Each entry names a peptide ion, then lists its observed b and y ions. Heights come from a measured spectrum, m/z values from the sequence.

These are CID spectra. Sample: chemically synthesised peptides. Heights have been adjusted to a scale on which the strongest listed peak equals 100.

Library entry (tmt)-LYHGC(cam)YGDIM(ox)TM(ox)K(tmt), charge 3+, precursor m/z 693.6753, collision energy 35
312.683	1	y3++
322.192	3	b3++
343.254	1	b1
350.703	3	b4++
376.276	14	y1
386.201	6	y4++
430.718	11	b5++
442.743	4	y5++
506.318	7	b2
512.250	10	b6++
523.311	14	y2
540.760	9	b7++
598.274	100	b8++
610.299	3	y8++
624.359	34	y3
643.377	23	b3
654.816	59	b9++
700.398	4	b4
718.825	9	y10++
728.334	56	b10++
771.394	30	y4
778.857	13	b11++
787.354	1	y11++
852.375	6	b12++
860.429	6	b5
884.478	11	y5
999.505	3	y6
1023.492	4	b6
1056.527	6	y7
1080.513	3	b7
1195.540	10	b8
1219.590	1	y8
1308.624	7	b9

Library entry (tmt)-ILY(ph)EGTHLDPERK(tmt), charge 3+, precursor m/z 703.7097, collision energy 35
266.692	7	y2++
331.213	1	y3++
343.254	6	b1
376.276	15	y1
379.740	100	y4++
437.253	4	y5++
456.338	2	b2
532.377	2	y2
562.273	6	b7++
612.849	3	y8++
618.815	3	b8++
641.359	19	y9++
661.419	2	y3
676.328	4	b9++
758.472	7	y4
789.376	2	b11++
827.395	4	y11++
828.411	10	b4
867.427	4	b12++
873.499	1	y5
883.937	9	y12++
885.432	5	b5
1123.642	1	y7
1236.623	2	b8
1351.650	18	b9

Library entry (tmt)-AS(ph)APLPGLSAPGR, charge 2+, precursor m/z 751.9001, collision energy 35
301.207	19	b1
329.193	14	y3
400.230	7	y4
468.206	15	b2
487.262	12	y5
539.243	12	b3
600.346	4	y6
636.296	1	b4
657.368	18	y7
754.421	4	y8
867.505	4	y9
903.454	2	b7
964.557	100	y10
1016.538	7	b8
1035.595	97	y11
1174.607	5	b10
1202.593	4	y12
1328.681	2	b12

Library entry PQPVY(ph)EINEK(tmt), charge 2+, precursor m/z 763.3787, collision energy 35
226.119	4	b2
376.276	11	y1
422.240	2	b4
505.318	4	y2
552.762	2	y6++
602.297	3	y7++
619.361	9	y3
650.823	100	y8++
665.269	3	b5
714.852	43	y9++
732.445	50	y4
794.312	3	b6
861.488	5	y5
907.396	3	b7
1021.439	1	b8
1104.518	6	y6
1150.482	4	b9
1203.586	2	y7
1300.639	25	y8

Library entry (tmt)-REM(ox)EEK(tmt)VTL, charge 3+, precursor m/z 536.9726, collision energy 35
396.200	50	b4++
689.476	100	y4